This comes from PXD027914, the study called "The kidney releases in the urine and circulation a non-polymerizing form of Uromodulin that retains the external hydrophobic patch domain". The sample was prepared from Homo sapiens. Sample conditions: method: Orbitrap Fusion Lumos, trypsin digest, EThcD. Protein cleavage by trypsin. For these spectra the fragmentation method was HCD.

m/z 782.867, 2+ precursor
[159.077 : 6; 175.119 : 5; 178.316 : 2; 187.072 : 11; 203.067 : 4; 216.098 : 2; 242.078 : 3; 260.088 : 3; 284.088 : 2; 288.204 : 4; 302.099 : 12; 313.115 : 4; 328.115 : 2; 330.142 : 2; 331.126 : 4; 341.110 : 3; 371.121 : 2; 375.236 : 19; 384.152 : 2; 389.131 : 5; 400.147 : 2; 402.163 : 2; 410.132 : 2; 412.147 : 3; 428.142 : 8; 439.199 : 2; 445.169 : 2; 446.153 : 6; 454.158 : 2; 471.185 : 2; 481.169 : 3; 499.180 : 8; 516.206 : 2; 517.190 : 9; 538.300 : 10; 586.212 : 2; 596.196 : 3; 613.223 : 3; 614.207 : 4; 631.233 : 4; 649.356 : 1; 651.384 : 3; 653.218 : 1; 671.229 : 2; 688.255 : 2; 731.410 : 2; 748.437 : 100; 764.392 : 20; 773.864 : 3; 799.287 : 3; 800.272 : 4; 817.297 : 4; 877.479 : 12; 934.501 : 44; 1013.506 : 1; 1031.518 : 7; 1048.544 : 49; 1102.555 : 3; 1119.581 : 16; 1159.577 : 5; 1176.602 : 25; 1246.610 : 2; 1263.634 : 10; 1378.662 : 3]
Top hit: DADSGANGEPLYSIR 0.99
Modified residues: none
Elemental formula: C65H101N19O26
Calculated monoisotopic mass: 1563.7165 Da
Matched intensity: 88%
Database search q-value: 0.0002
Protein: Protocadherin-12 (PCDH12, Q9NPG4)
Residues whose order the peaks leave open: D1-A2
Explained peaks:
159.08  a2
175.12  y1
187.07  b2
203.07  int. DS
216.10  int. SGA
242.08  int. DSG-18
260.09  int. DSG
284.09  b3-18
288.20  y2
302.10  b3
330.14  int. SGAN
331.13  int. ADSG
371.12  b4-18
375.24  y3
389.13  b4
428.14  b5-18
446.15  b5
499.18  b6-18
517.19  b6
538.30  y4
613.22  b7-18
614.21  b7-17
631.23  b7
651.38  y5
671.23  b8-17
688.26  b8
731.41  y6-17
748.44  y6
773.86  precursor-18^2+
799.29  b9-18
800.27  b9-17
817.30  b9
877.48  y7
934.50  y8
1031.52  y9-17
1048.54  y9
1102.56  y10-17
1119.58  y10
1159.58  y11-17
1176.60  y11
1246.61  y12-17
1263.63  y12
1378.66  y13